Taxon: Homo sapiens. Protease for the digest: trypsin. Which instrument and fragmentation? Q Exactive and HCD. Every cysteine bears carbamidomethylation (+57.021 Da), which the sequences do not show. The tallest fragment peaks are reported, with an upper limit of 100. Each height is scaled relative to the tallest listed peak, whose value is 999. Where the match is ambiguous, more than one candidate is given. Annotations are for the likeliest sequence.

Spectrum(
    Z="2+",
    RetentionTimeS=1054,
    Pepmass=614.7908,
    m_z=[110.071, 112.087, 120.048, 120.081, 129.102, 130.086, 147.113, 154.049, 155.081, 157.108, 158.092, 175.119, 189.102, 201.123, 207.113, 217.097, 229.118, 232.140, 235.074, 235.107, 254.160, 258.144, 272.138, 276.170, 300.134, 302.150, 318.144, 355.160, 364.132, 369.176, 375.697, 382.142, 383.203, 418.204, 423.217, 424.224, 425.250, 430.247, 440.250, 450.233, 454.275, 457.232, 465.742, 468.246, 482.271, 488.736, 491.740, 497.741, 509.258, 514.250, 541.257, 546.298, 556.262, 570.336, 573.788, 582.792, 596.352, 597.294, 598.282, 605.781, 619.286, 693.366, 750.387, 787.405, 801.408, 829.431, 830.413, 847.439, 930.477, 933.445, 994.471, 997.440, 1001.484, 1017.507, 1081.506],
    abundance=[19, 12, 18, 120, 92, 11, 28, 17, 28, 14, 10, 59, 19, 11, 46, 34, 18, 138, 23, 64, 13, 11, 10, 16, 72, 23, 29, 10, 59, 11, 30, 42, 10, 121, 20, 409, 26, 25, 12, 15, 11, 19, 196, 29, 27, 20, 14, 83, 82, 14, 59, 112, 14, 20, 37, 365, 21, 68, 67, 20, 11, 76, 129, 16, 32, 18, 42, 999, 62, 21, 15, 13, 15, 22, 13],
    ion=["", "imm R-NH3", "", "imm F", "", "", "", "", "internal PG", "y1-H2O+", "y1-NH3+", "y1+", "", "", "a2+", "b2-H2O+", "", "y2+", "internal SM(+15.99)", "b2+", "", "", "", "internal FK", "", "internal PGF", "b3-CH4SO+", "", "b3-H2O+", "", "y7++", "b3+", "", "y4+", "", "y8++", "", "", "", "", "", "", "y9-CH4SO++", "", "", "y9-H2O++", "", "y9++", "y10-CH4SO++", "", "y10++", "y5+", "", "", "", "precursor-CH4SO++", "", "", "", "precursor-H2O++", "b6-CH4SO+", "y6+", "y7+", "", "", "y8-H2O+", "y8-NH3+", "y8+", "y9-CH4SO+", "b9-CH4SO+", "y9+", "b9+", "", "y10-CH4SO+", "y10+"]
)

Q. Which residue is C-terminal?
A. Arginine [R].

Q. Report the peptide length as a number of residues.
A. Residues: 11.

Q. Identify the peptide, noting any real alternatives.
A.
1. FSM(+15.99)PGFKGEGR (almost certain)